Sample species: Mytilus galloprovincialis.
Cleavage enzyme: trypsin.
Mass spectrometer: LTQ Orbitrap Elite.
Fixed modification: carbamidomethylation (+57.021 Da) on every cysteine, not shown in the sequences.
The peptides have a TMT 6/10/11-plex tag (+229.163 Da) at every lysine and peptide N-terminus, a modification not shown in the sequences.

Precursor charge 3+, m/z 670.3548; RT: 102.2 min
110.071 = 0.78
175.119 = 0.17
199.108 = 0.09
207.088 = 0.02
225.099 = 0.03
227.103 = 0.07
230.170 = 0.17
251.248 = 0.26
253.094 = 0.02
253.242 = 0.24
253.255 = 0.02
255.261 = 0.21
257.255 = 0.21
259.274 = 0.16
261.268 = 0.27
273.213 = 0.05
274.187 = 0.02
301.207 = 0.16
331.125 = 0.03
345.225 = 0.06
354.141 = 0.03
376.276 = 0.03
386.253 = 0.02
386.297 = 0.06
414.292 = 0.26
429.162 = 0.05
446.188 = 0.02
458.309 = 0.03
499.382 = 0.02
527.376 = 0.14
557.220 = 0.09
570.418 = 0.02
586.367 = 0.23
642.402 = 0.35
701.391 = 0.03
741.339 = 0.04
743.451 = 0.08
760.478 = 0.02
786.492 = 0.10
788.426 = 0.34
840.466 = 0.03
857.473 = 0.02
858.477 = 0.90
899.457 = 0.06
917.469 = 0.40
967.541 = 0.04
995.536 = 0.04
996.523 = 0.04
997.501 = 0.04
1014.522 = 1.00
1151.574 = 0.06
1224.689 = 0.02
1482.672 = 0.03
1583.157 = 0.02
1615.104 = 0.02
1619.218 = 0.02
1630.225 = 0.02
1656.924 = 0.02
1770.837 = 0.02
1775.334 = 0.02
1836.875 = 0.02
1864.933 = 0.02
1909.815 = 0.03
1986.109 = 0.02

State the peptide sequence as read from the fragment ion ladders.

The precursor ion (m/z 670.3548, charge 3+) has a neutral mass of 2008.043 Da.

The y ions, taken from the C-terminus, build up from water plus a proton (19.018):
y1 175.119: +156.101 = R
y2 274.187: +99.068 = V
y3 345.225: +71.038 = A
y4 458.309: +113.084 = L/I
y5 586.367: +128.058 = Q
y6 701.391: +115.024 = D
y7 788.426: +87.035 = S
y8 917.469: +129.043 = E
y9 1014.522: +97.053 = P
y10 1151.574: +137.052 = H
y(n) 1482.672: +331.098 = an unresolved gap
Between the last y ion and the whole peptide (MH+): 526.38 = an unresolved gap

b-ion series, N-terminus onward, starting at 1.007 (a proton):
b1 301.207: +300.200 = A with the terminal +229.16
b2 414.292: +113.085 = L/I
b3 527.376: +113.084 = L/I
b4 642.402: +115.026 = D
b5 743.451: +101.049 = T
b6 858.477: +115.026 = D
b7 995.536: +137.059 = H

The peptide assignment is ALIDTDHPESDQIAVR, for which the calculated mass is 2008.043 Da. Telling L from I takes more than these masses.

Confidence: secure, 99%
Fragment ions: y(1) at 175.119; y(2) at 274.187; y(3) at 345.225; y(4) at 458.309; y(5) at 586.367; y(6) at 701.391; y(7) at 788.426; y(8) at 917.469; y(9) at 1014.522; y(10) at 1151.574; y(13) at 1482.672; b(1) at 301.207; b(2) at 414.292; b(3) at 527.376; b(4) at 642.402; b(5) at 743.451; b(6) at 858.477; b(7) at 995.536; y(8)-H2O at 899.457; y(9)-NH3 at 997.501; b(6)-H2O at 840.466; a(1) at 273.213; a(2) at 386.297; a(3) at 499.382; a(7) at 967.541; int. PE-CO at 199.108; int. DH-CO at 225.099; int. PE at 227.103; int. DH at 253.094; int. SDQ at 331.125; int. TDH at 354.141; int. PESD at 429.162; int. PESDQ at 557.220; imm. H at 110.071; tag ion at 230.170